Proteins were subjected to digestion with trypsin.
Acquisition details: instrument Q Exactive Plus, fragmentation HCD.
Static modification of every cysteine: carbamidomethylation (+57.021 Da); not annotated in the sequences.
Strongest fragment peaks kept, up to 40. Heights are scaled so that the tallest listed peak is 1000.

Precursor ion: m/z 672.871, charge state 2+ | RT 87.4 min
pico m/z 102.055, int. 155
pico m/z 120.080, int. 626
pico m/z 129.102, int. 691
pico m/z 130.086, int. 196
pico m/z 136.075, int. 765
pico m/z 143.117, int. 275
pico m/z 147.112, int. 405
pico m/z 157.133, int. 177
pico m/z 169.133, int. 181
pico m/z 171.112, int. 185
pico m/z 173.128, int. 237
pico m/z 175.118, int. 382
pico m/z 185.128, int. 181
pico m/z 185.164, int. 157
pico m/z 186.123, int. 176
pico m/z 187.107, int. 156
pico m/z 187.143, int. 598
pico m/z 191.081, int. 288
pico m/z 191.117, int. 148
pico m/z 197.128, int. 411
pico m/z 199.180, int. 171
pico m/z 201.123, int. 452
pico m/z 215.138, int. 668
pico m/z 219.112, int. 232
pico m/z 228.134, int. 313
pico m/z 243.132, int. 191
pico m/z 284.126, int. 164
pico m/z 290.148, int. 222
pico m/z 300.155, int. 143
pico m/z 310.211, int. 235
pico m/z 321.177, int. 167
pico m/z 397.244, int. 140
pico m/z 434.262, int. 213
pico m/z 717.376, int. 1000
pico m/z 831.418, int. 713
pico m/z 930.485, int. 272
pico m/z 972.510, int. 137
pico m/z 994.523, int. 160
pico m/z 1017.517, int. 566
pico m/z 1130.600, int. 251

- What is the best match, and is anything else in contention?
  #1 LTLSVNPADISSK (99%)

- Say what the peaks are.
  129.102: y1-H2O; 130.086: y1-NH3; 147.112: y1; 173.128: internal LS-CO; 187.107: internal SV; 187.143: a2; 197.128: b2-H2O; 201.123: internal LS; 215.138: b2; 284.126: internal PAD; 300.155: internal ADI; 310.211: b3-H2O; 321.177: y3; 397.244: b4-H2O; 434.262: y4; 717.376: y7; 831.418: y8; 930.485: y9; 1017.517: y10; 1130.600: y11

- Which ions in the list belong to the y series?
  y1, y3, y4, y7, y8, y9, y10 and y11.

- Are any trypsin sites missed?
  None.

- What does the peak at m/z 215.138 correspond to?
  At m/z 215.138 the ion is b2, which denotes the first 2 residues (LT), charge 1+.